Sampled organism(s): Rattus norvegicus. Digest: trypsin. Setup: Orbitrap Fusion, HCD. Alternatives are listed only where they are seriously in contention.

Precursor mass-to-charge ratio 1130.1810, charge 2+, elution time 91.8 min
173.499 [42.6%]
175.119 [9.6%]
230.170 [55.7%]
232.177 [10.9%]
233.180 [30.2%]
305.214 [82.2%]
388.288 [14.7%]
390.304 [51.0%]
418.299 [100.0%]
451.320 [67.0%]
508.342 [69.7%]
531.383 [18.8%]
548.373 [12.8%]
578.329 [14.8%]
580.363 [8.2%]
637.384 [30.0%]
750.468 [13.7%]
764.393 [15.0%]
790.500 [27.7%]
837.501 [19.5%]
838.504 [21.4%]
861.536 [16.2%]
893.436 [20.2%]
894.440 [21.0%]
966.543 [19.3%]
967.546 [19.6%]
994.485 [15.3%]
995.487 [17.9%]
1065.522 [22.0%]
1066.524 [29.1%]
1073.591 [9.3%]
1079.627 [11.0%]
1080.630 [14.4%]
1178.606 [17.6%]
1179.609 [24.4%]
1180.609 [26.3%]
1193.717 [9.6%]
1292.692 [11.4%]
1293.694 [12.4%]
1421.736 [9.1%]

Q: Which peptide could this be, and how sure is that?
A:
1) [TMTpro]-LIQNANDVLIAPLEK[TMTpro]: 99%

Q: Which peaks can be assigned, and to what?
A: 451.320 (y1+) | 580.363 (y2+) | 790.500 (y4+) | 861.536 (y5+) | 418.299 (b1+) | 531.383 (b2+) | 1073.591 (b7+) | 390.304 (a1+) | 305.214 (whole tag)

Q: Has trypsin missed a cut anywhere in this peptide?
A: Missed sites: 0.

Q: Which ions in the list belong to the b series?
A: b1, b2 and b7.

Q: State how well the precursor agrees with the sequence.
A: From the calculated m/z, 1130.1820, an error of -0.9 ppm follows.

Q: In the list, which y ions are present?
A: y1, y2, y4 and y5.